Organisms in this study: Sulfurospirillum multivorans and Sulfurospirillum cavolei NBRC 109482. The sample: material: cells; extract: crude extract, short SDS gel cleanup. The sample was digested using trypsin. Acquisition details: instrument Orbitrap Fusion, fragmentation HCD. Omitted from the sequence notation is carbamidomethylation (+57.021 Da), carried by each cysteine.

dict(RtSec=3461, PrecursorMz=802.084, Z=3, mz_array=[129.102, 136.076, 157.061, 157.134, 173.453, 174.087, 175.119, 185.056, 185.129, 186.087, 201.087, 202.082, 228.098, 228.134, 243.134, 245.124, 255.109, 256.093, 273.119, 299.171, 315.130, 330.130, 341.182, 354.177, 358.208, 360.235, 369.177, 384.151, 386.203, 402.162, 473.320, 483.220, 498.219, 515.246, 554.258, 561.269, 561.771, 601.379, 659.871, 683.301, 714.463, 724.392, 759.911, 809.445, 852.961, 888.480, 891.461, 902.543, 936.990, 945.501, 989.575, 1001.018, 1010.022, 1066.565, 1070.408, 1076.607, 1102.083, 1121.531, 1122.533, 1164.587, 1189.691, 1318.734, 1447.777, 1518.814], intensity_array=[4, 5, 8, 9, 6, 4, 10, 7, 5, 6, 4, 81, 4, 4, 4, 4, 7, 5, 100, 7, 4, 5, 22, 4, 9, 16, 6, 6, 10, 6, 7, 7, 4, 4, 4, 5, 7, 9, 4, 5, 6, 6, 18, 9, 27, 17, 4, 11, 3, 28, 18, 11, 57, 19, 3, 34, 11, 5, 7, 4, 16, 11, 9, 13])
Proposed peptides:
1. SNAIENASVAEELSSTSLQIGKR - 70%
2. SNALENASVAEELSSTSLQIGKR - 30%
The sequence fits with Ile and with Leu.
Precursor neutral mass: 2403.230 Da
Peak assignments for the leading candidate: 157.134 internal AI-CO; 174.087 a2; 175.119 y1; 185.056 b2-NH3; 185.129 internal AI; 186.087 internal NA; 201.087 internal AE; 202.082 b2; 243.134 internal IE; 245.124 a3; 255.109 b3-H2O; 256.093 b3-NH3; 273.119 b3; 299.171 internal NAI; 315.130 internal ENA; 330.130 internal AEE; 358.208 a4; 360.235 y3; 369.177 b4-NH3; 386.203 b4; 402.162 internal ENAS; 473.320 y4; 498.219 b5-NH3; 515.246 b5; 601.379 y5; 659.871 y12++; 683.301 b7-NH3; 714.463 y6; 724.392 y13++; 759.911 y14++; 809.445 y15++; 852.961 y16++; 888.480 y17++; 902.543 y8; 936.990 y18-NH3++; 945.501 y18++; 989.575 y9; 1001.018 y19-H2O++; 1010.022 y19++; 1066.565 y20++; 1076.607 y10; 1102.083 y21++; 1189.691 y11; 1318.734 y12; 1447.777 y13; 1518.814 y14